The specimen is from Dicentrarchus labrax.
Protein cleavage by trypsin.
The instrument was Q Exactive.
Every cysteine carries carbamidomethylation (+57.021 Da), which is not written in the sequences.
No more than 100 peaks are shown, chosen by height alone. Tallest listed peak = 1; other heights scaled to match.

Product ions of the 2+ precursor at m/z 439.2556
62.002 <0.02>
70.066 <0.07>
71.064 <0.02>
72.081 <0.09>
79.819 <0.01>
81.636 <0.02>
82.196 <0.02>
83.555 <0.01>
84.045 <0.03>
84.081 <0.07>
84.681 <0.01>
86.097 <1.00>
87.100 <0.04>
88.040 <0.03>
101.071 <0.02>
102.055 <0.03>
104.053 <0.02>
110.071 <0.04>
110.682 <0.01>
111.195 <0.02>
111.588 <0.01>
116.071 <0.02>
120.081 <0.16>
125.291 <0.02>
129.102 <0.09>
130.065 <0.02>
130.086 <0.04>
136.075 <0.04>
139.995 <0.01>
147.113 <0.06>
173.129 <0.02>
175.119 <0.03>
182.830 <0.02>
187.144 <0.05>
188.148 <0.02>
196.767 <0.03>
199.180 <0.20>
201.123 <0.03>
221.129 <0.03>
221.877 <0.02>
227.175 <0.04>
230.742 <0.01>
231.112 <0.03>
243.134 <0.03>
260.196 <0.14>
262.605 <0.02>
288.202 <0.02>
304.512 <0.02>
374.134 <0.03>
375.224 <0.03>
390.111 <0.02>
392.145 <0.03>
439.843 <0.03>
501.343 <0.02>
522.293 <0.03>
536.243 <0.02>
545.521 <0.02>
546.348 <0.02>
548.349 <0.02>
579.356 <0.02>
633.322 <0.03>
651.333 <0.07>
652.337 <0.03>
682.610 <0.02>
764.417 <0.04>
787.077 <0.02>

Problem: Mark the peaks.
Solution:
86.097: immonium L/I
199.180: a(2)
120.081: immonium F
260.196: y(2)
129.102: y(1)-H2O
651.333: y(5)
84.081: immonium K-NH3
147.113: y(1)
130.086: y(1)-NH3
227.175: b(2)
87.100: immonium L/I 13C
764.417: y(6)
392.145: internal EFD
374.134: internal EFD-H2O
243.134: internal LE
84.045: immonium E-H2O
522.293: y(4)
375.224: y(3)
88.040: immonium D
102.055: immonium E
652.337: y(5) 13C
633.322: y(5)-H2O

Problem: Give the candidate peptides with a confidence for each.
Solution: LLEFDLK [99%]

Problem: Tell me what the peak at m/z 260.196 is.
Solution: At m/z 260.196 the ion is y(2), which denotes the last 2 residues (LK), charge 1+.